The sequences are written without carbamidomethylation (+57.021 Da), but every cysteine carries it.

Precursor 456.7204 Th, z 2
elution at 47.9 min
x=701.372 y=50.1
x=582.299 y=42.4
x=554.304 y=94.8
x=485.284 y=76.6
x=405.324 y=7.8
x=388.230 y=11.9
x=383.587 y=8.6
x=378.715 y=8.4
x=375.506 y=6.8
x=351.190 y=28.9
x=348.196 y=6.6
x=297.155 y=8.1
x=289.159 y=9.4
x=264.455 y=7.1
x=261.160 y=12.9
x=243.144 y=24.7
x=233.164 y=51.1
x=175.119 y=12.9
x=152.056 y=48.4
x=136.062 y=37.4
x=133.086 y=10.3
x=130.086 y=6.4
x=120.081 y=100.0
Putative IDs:
1. LFS[+79.9663]PVNR [confident, 99%]
Mods: phosphorylation on S3 | Precursor error: -0.4 ppm | Share of listed intensity explained: 70% | Protein's organism: Homo sapiens | Cleavage: one end was not made by the enzyme | Stretches of unproven order: L1-F2
Assigned peaks:
175.119  y1
289.159  y2
388.230  y3
485.284  y4
243.144  y4++
261.160  b2
554.304  y5-H3PO4
701.372  y6-H3PO4
351.190  y6-H3PO4++
233.164  a2
120.081  F immonium

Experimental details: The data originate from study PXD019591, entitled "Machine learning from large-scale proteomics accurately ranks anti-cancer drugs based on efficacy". This sample is of Homo sapiens origin. Recorded for this sample: material: cancer cell line. Digestion of the proteins employed trypsin. The spectra were recorded on Q Exactive Plus.